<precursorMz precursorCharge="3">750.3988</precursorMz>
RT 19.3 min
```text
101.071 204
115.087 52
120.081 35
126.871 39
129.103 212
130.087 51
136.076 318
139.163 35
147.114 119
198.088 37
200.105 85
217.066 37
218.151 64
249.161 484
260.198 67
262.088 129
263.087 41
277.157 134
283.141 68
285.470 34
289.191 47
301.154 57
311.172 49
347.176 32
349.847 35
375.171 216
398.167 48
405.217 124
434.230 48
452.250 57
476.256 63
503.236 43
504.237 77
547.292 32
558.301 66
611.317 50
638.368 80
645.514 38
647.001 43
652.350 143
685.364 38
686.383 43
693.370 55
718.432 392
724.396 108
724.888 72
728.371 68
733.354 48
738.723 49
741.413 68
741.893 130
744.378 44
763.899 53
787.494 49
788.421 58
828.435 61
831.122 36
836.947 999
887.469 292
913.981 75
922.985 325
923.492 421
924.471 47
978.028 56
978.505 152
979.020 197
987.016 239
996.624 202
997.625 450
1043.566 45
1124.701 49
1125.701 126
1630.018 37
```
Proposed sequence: YLQATPQGDVARQQLQYAAK - near certain
Mods: none; Mass error: +6.5 ppm; Share of listed intensity explained: 58%; Bonds covered: 12 of 19; Protein: Bacterial extracellular solute-binding protein (DEACI_0178, A0A8S0WDU3); Species: Acididesulfobacillus acetoxydans; Measured neutral mass: 2248.175 Da
Marked peaks:
  101.07 immonium Q
  129.10 y1-H2O
  130.09 y1-NH3
  136.08 immonium Y
  147.11 y1
  200.11 internal QA
  218.15 y2
  249.16 a2
  277.16 b2
  283.14 internal PQG
  289.19 y3
  301.15 internal QAT
  398.17 internal PQGD
  405.22 b3
  452.25 y4
  476.26 b4
  638.37 y11++
  724.40 y13++
  788.42 y14++
  828.44 y15-NH3++
  836.95 y15++
  887.47 y16++
  913.98 y17-H2O++
  922.99 y17++
  923.49 y17++ 13C
  978.03 y18-H2O++
  978.51 y18-NH3++
  987.02 y18++
  1043.57 y19++

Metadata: Sample organism: Acididesulfobacillus acetoxydans. Sample details: strain: DSM 29876; material: cells; medium: anoxic basal medium with glycerol and yeast extract; time: mid-exponential phase; treatment: sulfate as electron acceptor (20 mM sulfate). The sample was digested using trypsin. Instrument: Orbitrap Exploris 480, HCD.